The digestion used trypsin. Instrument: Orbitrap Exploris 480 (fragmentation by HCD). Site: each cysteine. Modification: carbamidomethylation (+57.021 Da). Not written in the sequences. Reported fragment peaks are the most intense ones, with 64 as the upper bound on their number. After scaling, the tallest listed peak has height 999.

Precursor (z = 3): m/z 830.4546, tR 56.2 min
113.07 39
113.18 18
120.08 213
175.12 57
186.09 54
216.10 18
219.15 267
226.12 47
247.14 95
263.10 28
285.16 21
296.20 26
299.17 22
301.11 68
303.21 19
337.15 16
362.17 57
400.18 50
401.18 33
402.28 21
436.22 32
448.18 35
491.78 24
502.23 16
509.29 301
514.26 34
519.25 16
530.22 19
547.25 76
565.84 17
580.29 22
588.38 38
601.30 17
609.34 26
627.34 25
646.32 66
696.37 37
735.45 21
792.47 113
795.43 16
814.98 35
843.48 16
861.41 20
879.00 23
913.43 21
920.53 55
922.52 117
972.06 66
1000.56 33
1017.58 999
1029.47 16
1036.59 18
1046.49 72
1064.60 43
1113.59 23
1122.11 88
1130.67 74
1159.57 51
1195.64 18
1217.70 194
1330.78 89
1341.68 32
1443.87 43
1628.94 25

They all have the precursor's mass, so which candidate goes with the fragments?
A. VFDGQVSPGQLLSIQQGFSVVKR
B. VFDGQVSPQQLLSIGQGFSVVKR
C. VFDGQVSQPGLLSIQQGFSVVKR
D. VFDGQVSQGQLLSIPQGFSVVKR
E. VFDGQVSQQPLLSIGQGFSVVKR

Answer: D
The counts of b and y ions that match are 17 for A, 17 for B, 20 for C, 29 for D and 20 for E.

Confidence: 0.99
What each peak is: 175.12 (y1), 303.21 (y2), 402.28 (y3), 588.38 (y5), 735.45 (y6), 792.47 (y7), 920.53 (y8), 1017.58 (y9), 509.29 (y9++), 1130.67 (y10), 565.84 (y10++), 1217.70 (y11), 1330.78 (y12), 1443.87 (y13), 1628.94 (y15), 814.98 (y15++), 879.00 (y16++), 922.52 (y17++), 972.06 (y18++), 1064.60 (y20++), 1122.11 (y21++), 1195.64 (y22++), 247.14 (b2), 362.17 (b3), 547.25 (b5), 646.32 (b6), 861.41 (b8), 1046.49 (b10), 1159.57 (b11), 1000.56 (y9-NH3), 1113.59 (y21-NH3++), 401.18 (b4-H2O), 530.22 (b5-NH3), 1029.47 (b10-NH3), 1341.68 (b13-H2O), 219.15 (a2), 519.25 (a5), 186.09 (GQ internal), 216.10 (SQ internal), 226.12 (PQ internal), 263.10 (FD internal), 285.16 (GQV internal), 299.17 (GQL internal), 301.11 (DGQ internal), 400.18 (DGQV internal), 448.18 (FDGQ internal), 120.08 (imm(F))